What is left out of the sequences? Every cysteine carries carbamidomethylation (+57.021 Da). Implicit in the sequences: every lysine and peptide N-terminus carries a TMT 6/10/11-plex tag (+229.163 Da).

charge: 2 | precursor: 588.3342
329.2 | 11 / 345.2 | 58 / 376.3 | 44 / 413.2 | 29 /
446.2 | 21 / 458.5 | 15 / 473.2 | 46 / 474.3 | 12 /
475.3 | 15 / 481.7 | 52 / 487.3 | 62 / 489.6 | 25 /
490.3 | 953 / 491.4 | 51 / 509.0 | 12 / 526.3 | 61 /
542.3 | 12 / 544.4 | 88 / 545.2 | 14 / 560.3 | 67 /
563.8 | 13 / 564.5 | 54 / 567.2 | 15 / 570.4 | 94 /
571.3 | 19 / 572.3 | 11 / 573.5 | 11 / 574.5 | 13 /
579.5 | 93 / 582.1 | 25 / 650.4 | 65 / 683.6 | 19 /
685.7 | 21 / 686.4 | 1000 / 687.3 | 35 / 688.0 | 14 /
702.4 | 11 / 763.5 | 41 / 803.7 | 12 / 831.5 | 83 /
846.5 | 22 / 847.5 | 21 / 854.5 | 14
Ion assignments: 686.4 is b4, 490.3 is y4, 579.5 is p-H2O²⁺, 831.5 is y7, 345.2 is b1, 491.4 is y4 M+1, 473.2 is y4-NH3, 376.3 is y3-NH3, 687.3 is b4 M+1, 474.3 is y4-NH3 M+1
Top hit: DIIDPAFR - 0.95
Modifications: only the fixed ones
Calculated mass: 1174.6549 Da
Precursor error: -0.9 ppm
Bond coverage: 2 of 7
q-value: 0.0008
Measured neutral mass: 1174.654 Da
Stretches of unproven order: I2-D4, P5-R8

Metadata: Source species: Homo sapiens. Recorded for this sample: fraction: 18. Protease used: trypsin. Fragmentation by CID; spectra measured on Orbitrap Fusion Lumos. Fragment tolerance: 0.5 m/z.